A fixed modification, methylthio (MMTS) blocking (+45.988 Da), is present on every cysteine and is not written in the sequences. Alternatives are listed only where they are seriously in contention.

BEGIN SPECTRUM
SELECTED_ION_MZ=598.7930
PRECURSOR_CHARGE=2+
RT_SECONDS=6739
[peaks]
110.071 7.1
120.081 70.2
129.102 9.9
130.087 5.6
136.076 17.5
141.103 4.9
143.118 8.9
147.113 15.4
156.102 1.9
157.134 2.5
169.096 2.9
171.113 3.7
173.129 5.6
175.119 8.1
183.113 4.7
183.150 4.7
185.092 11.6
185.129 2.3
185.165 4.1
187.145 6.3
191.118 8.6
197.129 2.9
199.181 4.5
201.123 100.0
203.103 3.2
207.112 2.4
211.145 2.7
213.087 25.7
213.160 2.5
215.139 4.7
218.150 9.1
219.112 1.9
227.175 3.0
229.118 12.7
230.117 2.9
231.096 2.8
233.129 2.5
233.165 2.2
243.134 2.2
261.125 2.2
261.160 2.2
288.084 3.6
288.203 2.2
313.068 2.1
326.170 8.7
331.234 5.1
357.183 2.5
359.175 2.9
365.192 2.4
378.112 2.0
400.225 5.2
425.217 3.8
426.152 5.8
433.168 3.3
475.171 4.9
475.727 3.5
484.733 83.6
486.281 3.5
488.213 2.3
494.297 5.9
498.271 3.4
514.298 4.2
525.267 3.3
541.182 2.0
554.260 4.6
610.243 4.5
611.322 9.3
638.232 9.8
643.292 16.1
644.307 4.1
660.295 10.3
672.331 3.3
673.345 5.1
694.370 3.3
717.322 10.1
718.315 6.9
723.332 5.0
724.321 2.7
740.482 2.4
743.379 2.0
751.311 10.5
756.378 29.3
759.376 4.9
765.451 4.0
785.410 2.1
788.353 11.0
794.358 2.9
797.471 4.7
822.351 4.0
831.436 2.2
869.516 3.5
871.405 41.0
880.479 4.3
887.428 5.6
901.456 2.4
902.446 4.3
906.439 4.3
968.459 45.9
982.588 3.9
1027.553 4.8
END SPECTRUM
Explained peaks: 147.113 y1 +K | 218.150 y2 +A | 331.234 y3 +L | 494.297 y4 +Y | 643.292 y5 +C | 756.378 y6 +L | 871.405 y7 +D | 968.459 y8 +P | 484.733 y8^2+ | 229.118 b2 +DL | 326.170 b3 +P | 129.102 y1-H2O | 130.087 y1-NH3 | 475.727 y8-H2O^2+ | 201.123 a2 | 157.134 internal LA-CO | 183.150 internal LP-CO | 185.092 internal PD-CO | 185.129 internal LA | 211.145 internal LP | 213.087 internal PD | 313.068 internal CY | 378.112 internal DLC | 426.152 internal LCY | 475.171 internal PDLC | 541.182 internal DLCY | 638.232 internal PDLCY | 751.311 internal PDLCYL | 136.076 Y immonium
Candidate: DLPDLCYLAK (very high, 99%)
Modified residues: only the fixed ones; Theoretical neutral mass: 1195.5617 Da; Mass error: +8.1 ppm; Backbone bonds with an ion: 8 of 9; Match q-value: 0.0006; Measured neutral mass: 1195.571 Da; Stretches of unproven order: D1-L2

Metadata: Sample: Rattus norvegicus. The sample: strain: BXH6 recombinant inbred; material: liver; genotype: Tuft1 nonsense mutant. Protein digestion was performed with trypsin. The fragmentation method was HCD, and the measurements were made on Orbitrap Exploris 480.